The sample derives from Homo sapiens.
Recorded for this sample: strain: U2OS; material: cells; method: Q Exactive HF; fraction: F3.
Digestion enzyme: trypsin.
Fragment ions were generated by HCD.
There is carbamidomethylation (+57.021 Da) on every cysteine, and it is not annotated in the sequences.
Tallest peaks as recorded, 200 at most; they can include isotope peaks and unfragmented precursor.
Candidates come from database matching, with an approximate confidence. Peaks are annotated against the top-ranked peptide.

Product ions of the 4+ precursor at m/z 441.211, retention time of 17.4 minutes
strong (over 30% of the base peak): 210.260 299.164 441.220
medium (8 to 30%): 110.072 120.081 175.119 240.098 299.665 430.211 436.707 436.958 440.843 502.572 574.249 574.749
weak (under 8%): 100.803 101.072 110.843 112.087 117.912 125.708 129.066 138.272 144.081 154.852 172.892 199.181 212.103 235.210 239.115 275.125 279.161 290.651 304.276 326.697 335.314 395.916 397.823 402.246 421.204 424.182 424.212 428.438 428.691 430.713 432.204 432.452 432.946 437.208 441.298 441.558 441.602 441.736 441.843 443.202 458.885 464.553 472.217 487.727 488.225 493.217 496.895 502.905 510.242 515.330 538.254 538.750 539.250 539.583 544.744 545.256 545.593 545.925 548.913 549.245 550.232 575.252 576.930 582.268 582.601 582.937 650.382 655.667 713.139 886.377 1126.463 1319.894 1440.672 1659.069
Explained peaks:
y1 +R	175.119
y4++ +HRE	299.164
y6++ +FD	430.211
y7++ +D	487.727
y8++ +N	544.744
y10+++ +RF	464.553
y11+++ +N	502.572
y12+++ +Q	545.256
y4-NH3++	290.651
y6-H2O++	421.204
b2-H2O	239.115
b2-NH3	240.098
b4-NH3	510.242
b7-NH3	886.377
b7-H2O++	443.202
b9-H2O++	574.249
a1	101.072
p-H2O++++	436.707
p-NH3++++	436.958
imm H	110.072
imm R-NH3	112.087
imm F	120.081
y4++ 13C	299.665
y6++ 13C	430.713
p-NH3++++ 13C	437.208
y7++ 13C	488.225
y11+++ 13C	502.905
y12+++ 13C	545.593
y12+++ 13C2	545.925
b9-H2O++ 13C	574.749
b9-H2O++ 13C2	575.252
Assignment: QQNRFNDFDHRER
ID confidence: 99%
Matched intensity: 60%
Bonds covered: 8 of 12
Species: Homo sapiens
Residues the ladder does not order: R4-F5, F8-D9, H10-E12